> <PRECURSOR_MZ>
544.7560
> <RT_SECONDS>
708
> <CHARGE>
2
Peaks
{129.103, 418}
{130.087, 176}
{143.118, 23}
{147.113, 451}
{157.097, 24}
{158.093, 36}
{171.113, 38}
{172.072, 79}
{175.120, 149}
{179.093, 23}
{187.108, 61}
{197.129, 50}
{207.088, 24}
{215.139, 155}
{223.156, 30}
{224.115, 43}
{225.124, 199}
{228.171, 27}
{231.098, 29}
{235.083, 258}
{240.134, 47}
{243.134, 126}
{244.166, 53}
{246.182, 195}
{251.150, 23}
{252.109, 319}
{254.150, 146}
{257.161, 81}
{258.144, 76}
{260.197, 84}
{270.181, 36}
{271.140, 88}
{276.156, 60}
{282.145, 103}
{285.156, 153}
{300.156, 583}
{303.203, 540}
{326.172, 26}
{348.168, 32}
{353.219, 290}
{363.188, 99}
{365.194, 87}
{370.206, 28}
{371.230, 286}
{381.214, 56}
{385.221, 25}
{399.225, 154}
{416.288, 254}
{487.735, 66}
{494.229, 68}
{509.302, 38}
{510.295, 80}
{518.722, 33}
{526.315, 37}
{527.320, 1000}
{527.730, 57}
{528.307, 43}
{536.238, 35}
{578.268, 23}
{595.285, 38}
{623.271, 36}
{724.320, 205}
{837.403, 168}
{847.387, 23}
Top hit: NHITEMSEK (prob. 99%)
Mods: none | Chemical formula: C44H73N13O17S | Calculated mass: 1087.4968 Da | Matched intensity: 32% | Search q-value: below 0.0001 | Precursor neutral mass: 1087.497 Da | Order not fixed by the main ion series: none
Assigned peaks: 129.10 = y1-H2O | 130.09 = y1-NH3 | 147.11 = y1 | 224.12 = a2 | 235.08 = b2-NH3 | 252.11 = b2 | 258.14 = y2-H2O | 276.16 = y2 | 348.17 = b3-NH3 | 363.19 = y3 | 365.19 = b3 | 487.74 = y8 2+ | 494.23 = y4 | 536.24 = prec-NH3 2+ | 595.29 = b5 | 623.27 = y5 | 724.32 = y6 | 837.40 = y7

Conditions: Taxonomy: Moorella thermoacetica ATCC 39073. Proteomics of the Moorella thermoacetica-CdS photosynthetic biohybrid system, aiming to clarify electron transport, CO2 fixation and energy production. Experimental condition: strain: ATCC 39073. Cleavage enzyme: trypsin. Acquisition: HCD on Orbitrap Fusion Lumos.